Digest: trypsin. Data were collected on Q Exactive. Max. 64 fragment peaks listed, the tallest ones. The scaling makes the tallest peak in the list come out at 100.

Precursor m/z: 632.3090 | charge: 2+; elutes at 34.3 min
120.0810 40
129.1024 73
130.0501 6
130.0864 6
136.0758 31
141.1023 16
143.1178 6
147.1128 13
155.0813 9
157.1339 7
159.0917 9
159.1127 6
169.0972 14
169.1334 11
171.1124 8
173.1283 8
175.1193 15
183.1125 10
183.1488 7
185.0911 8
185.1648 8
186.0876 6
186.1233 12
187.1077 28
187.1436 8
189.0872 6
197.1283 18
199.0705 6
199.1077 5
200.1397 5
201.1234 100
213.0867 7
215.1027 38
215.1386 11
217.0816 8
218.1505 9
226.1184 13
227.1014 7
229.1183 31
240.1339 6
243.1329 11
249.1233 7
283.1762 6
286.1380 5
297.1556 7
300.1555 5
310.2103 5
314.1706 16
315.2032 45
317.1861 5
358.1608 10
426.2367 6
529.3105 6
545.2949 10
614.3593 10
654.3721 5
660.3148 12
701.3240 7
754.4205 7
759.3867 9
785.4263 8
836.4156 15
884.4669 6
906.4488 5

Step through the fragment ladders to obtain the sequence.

Precursor m/z 632.3090, charge 2+, neutral mass 1262.603 Da.

For the y series, read from the C-terminus and start from water plus a proton (19.018):
y1 147.1128: +128.0950 = K
y2 218.1505: +71.0377 = A
y3 315.2032: +97.0527 = P
y5 545.2949: +230.0917 = a gap that may be E + T, or M + V (this step gives no order)
y6 660.3148: +115.0199 = D
y7 759.3867: +99.0719 = V
y8 906.4488: +147.0621 = F
Remainder from the last y ion to MH+: 357.16 = a stretch of undetermined residues

b series (read from the N-terminus; start 1.007, a proton):
b2 229.1183: +228.1110 = a gap that may be D + L/I, or E + V, or M + P (this step gives no order)
b3 358.1608: +129.0425 = E

Result: {228.1110}EFVD{230.0917}PAK, incomplete where a mass is shown.

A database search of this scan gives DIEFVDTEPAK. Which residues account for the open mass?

DI accounts for the 228.1110 gap (calc. 228.111).
TE accounts for the 230.0917 gap (calc. 230.090).
Total: 1262.603 Da calculated, 1262.603 Da from the precursor.

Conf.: near certain, 99%
Assignments: 147.1128 [y1 +K], 218.1505 [y2 +A], 315.2032 [y3 +P], 545.2949 [y5 +TE], 660.3148 [y6 +D], 759.3867 [y7 +V], 906.4488 [y8 +F], 229.1183 [b2 +DI], 358.1608 [b3 +E], 129.1024 [y1-H2O], 130.0864 [y1-NH3], 200.1397 [y2-H2O], 426.2367 [y4-H2O], 701.3240 [b6-H2O], 201.1234 [a2], 120.0810 [immonium F]